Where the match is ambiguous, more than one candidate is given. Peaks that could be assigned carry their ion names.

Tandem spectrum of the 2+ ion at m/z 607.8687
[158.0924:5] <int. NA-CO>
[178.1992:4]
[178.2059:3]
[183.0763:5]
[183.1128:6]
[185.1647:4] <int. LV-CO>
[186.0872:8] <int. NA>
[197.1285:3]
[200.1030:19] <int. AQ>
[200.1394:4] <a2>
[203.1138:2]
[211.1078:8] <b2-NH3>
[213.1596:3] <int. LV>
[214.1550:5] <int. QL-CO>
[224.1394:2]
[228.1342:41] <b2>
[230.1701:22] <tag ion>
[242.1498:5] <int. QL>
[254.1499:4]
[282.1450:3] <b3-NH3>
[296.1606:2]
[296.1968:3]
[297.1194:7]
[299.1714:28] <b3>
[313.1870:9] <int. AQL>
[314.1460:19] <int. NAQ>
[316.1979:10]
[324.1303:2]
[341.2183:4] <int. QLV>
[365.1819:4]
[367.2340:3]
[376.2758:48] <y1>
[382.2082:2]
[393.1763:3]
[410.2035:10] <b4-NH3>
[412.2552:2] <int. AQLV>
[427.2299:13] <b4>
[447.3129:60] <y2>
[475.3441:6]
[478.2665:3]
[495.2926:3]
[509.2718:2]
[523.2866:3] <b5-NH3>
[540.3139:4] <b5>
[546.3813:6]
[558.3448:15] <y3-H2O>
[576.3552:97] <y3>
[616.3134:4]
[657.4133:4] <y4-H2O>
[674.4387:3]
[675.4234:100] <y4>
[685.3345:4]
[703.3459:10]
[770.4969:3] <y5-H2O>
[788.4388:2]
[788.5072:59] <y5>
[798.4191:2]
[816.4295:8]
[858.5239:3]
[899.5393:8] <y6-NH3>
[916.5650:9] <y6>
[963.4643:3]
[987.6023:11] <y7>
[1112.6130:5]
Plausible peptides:
1) INAQLVEAK[TMT6plex]: 0.99
Elemental formula: C51[13C]4H96N13[15N]O16 | Monoisotopic mass: 1213.7233 Da | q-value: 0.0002 | Precursor neutral mass: 1213.723 Da

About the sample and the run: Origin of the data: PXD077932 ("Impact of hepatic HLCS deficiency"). Organism: Mus musculus. Experimental condition: run type: fraction series; material: liver; genotype: Hlcs floxed; time: 24 h fasted; tmt mix: eGFP-injected control and iCre-injected Hlcs liver knockout; fraction: 19. The digesting enzyme was trypsin. Precursors were fragmented using HCD; instrument: Orbitrap Fusion Lumos.